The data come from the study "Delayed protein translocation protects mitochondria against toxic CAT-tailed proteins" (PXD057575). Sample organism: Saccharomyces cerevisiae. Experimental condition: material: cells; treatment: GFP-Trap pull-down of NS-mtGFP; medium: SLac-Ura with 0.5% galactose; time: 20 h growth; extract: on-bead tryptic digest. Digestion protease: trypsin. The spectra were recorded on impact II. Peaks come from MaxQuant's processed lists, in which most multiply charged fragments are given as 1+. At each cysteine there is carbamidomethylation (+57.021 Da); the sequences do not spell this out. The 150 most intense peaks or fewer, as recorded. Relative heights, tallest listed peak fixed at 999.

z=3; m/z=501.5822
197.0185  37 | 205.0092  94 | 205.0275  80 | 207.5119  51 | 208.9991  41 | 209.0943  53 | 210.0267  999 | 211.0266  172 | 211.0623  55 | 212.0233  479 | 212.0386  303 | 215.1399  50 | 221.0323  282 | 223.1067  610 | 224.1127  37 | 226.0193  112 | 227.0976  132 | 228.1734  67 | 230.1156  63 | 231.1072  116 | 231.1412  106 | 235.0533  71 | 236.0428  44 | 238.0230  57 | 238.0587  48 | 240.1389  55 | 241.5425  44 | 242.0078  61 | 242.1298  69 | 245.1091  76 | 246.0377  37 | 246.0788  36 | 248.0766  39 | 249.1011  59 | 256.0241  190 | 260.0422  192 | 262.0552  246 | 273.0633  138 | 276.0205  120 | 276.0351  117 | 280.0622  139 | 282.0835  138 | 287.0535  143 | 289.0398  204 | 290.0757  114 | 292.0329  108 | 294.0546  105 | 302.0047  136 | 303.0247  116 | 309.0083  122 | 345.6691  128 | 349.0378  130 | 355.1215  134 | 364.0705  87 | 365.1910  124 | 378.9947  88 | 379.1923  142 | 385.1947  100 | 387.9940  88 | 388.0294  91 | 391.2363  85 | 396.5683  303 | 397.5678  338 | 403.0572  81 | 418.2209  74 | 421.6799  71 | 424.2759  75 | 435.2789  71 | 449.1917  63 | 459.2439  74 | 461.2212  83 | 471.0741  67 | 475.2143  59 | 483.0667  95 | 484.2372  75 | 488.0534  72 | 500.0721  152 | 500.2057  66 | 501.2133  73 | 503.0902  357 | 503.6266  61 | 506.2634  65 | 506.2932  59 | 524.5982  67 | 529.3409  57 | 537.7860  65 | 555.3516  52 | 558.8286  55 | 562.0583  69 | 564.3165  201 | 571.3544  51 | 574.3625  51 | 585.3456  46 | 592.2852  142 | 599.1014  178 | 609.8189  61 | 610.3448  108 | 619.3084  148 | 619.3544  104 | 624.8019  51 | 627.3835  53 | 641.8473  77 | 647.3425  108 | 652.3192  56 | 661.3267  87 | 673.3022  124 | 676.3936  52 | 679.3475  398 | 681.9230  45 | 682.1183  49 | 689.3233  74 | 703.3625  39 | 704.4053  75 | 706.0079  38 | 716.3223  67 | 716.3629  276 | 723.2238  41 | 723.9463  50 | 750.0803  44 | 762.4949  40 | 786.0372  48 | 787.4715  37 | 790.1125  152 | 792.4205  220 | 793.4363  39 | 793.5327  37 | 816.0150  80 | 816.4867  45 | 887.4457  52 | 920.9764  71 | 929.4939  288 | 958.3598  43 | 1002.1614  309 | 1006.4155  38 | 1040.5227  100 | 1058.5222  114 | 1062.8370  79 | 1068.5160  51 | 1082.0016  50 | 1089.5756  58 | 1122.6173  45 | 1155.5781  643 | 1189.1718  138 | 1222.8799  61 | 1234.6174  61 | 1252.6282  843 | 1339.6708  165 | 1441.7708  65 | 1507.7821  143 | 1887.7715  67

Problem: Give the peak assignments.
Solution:
m/z 223.1067: a2
m/z 224.1127: a2 isotope
m/z 435.2789: y3
m/z 564.3165: y4
m/z 661.3267: y5-H2O
m/z 679.3475: y5
m/z 689.3233: int PPEHID
m/z 792.4205: y6
m/z 929.4939: y7
m/z 1040.5227: y8-H2O
m/z 1058.5222: y8
m/z 1155.5781: y9
m/z 1234.6174: y10-H2O
m/z 1252.6282: y10
m/z 1339.6708: y11

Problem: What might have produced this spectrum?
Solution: {"YSPPEHIDEIFR": "99%"}

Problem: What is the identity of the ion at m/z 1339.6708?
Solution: m/z 1339.6708 is due to y11, that is, the last 11 residues (SPPEHIDEIFR), charge 1+.

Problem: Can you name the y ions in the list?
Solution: y3, y4, y5, y6, y7, y8, y9, y10 and y11.

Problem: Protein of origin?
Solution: Large ribosomal subunit protein mL38 (MRPL35, Q06678), residues 64 to 75.